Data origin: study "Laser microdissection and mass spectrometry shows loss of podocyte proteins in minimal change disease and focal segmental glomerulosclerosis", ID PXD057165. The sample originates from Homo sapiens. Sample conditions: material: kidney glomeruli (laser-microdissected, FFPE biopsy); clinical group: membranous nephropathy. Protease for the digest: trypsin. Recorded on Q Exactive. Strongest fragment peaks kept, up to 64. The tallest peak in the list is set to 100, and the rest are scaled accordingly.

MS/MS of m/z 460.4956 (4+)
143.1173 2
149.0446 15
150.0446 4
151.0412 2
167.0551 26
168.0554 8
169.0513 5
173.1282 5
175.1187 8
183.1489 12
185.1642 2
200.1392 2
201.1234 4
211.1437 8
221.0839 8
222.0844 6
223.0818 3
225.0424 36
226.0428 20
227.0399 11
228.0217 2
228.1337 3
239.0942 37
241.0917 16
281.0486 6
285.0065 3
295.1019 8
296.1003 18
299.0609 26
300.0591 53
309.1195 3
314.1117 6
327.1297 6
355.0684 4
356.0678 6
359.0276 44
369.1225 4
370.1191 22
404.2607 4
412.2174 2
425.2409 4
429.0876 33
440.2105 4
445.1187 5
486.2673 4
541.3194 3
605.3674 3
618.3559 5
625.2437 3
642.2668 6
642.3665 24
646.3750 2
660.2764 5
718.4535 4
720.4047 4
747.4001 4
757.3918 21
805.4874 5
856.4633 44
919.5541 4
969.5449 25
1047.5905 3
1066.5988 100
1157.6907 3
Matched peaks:
| m/z | ion |
|---|---|
| 175.1187 | y1+ |
| 327.1297 | b3-H2O+ |
| 404.2607 | y3+ |
| 425.2409 | int PLVD |
| 440.2105 | b4-H2O+ |
| 541.3194 | y4+ |
| 642.2668 | b6-H2O+ |
| 642.3665 | y5+ |
| 660.2764 | b6+ |
| 757.3918 | y6+ |
| 856.4633 | y7+ |
| 969.5449 | y8+ |
| 1066.5988 | y9+ |
Rank 1: ETNLDSLPLVDTHSK[Methyl]R [good, 90%]
Chemical formula: C78H131N23O28
Error: -0.1 ppm
Order not shown by the fragments: E1-S6, S14-K15